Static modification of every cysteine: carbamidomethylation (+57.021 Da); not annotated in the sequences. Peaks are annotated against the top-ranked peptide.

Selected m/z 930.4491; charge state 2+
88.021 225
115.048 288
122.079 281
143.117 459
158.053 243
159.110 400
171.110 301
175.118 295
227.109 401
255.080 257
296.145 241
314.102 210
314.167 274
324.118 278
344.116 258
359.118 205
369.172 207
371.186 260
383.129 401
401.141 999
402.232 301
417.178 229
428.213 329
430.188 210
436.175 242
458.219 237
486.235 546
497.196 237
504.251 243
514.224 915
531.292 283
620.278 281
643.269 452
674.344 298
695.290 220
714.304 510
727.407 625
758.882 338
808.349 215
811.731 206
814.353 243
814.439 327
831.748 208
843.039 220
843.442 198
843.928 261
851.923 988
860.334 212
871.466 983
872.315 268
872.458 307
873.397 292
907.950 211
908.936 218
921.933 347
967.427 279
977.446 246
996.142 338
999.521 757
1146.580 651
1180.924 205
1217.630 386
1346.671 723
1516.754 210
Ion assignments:
158.053 → b1
175.118 → y1
344.116 → b3
383.129 → b4-H2O
401.141 → b4
497.196 → b5-NH3
514.224 → b5
531.292 → y4
643.269 → b6
714.304 → b7
727.407 → y6
758.882 → y14 2+
814.439 → y7
851.923 → y16 2+
871.466 → y8
921.933 → parent-NH3 2+
999.521 → y9
1146.580 → y10
1217.630 → y11
1346.671 → y12
1516.754 → y14
Call: [Carbamyl]-NGEGIEAFQGSPVENLR (moderate, 80%)
Measured neutral mass: 1858.884 Da

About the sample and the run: The biological source of the sample is Haloferax mediterranei ATCC 33500. Peptides were produced with trypsin as the protease. Dissociation method: CID.